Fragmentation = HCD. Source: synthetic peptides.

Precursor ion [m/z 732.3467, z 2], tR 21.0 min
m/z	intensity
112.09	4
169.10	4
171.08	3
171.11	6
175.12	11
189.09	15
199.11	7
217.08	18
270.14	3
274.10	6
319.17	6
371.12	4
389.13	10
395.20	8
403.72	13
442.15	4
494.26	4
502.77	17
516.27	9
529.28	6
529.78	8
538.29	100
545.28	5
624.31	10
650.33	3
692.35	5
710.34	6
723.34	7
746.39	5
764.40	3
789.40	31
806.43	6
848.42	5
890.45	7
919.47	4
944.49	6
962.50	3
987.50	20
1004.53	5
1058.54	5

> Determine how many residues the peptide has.
A total of 14 residues.

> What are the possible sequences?
SEGDAPTPFSRGSR
How sure: high, 99%

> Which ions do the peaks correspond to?
175.12 = y1 | 319.17 = y3 | 806.43 = y7 | 403.72 = y7++ | 1004.53 = y9 | 502.77 = y9++ | 538.29 = y10++ | 624.31 = y12++ | 217.08 = b2 | 274.10 = b3 | 389.13 = b4 | 545.28 = y5-NH3 | 692.35 = y6-NH3 | 789.40 = y7-NH3 | 395.20 = y7-NH3++ | 890.45 = y8-NH3 | 987.50 = y9-NH3 | 494.26 = y9-NH3++ | 1058.54 = y10-NH3 | 529.28 = y10-H2O++ | 529.78 = y10-NH3++ | 371.12 = b4-H2O | 442.15 = b5-H2O | 189.09 = a2 | 723.34 = prec-H2O++ | 169.10 = int(AP) | 171.11 = int(PT-CO) | 199.11 = int(PT) | 270.14 = int(APT) | 112.09 = Imm-R-NH3

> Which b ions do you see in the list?
b2, b3 and b4.

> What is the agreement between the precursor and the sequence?
From the calculated m/z, 732.3473, an error of -0.8 ppm follows.

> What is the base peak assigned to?
m/z 538.29 is identified as y10++, representing the last 10 residues (APTPFSRGSR), charge 2+.

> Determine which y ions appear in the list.
y1, y3, y7, y9, y10 and y12.